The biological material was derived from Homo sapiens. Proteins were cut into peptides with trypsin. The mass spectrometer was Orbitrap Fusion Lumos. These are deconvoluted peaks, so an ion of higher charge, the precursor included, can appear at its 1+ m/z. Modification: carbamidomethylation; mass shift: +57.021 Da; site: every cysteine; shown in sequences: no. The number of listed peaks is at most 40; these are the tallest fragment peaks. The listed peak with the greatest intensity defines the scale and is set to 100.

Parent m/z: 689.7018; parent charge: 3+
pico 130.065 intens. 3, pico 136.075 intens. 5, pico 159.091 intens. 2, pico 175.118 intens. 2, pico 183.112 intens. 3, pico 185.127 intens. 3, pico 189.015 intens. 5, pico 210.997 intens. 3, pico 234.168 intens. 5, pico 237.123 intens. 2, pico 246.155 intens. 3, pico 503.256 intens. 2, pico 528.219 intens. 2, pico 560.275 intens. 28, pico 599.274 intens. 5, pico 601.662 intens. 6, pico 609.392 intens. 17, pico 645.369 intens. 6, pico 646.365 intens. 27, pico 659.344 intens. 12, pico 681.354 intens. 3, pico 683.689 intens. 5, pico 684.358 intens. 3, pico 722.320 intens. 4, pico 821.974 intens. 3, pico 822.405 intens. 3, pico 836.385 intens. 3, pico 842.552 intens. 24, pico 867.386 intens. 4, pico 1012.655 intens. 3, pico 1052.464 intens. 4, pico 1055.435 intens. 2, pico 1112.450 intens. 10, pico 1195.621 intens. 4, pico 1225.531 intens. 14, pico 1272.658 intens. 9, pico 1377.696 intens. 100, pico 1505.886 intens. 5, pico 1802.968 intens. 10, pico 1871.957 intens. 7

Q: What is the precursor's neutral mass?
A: 2066.084 Da, where the mass equals 3 times (m/z − 1.00728).

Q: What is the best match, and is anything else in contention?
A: YTCHVQHEGLPK(+8.01)PLTLR(+10.01)
Probability: 99%

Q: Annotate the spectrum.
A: immonium Y at 136.08, y1 at 185.13, a2 at 237.12, b8^2+ at 528.22, y15^3+ at 601.66, y5 at 609.39, precursor-H2O^3+ at 683.69, y14^2+ at 821.97, y7 at 842.55, y9 at 1012.66, b8 at 1055.44, b9 at 1112.45, b10 at 1225.53, y13 at 1505.89, y15 at 1802.97